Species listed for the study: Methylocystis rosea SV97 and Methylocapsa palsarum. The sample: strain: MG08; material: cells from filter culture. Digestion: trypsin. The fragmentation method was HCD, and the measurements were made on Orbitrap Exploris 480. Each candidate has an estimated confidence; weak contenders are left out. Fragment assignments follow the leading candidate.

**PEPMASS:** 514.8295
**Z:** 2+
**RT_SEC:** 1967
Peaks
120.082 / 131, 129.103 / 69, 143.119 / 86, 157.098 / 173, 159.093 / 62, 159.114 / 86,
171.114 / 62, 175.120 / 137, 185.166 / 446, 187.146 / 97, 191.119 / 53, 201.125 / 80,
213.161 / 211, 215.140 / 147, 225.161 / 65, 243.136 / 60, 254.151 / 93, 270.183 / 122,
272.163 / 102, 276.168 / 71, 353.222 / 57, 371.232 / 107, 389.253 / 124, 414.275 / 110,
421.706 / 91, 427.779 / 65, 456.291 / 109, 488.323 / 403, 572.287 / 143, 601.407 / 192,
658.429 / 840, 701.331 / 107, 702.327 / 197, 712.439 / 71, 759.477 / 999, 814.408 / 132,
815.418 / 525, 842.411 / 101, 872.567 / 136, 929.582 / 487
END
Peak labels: 175.120 is y_1 +R; 276.168 is y_2 +T; 389.253 is y_3 +L; 488.323 is y_4 +V; 601.407 is y_5 +I; 658.429 is y_6 +G; 759.477 is y_7 +T; 872.567 is y_8 +L; 929.582 is y_9 +G; 157.098 is b_2 +VG; 270.183 is b_3 +L; 371.232 is b_4 +T; 427.779 is y_8-H2O 2+; 456.291 is y_9-H2O 2+; 353.222 is b_4-H2O; 129.103 is a_2; 143.119 is internal GL-CO; 171.114 is internal GL; 185.166 is internal IV-CO; 187.146 is internal LT-CO; 213.161 is internal IV; 215.140 is internal LT; 254.151 is internal GLT-H2O; 272.163 is internal GLT
Match: VGLTGIVLTR
Probability correct: 0.50
Close rivals: VGITGIVLTR, 0.50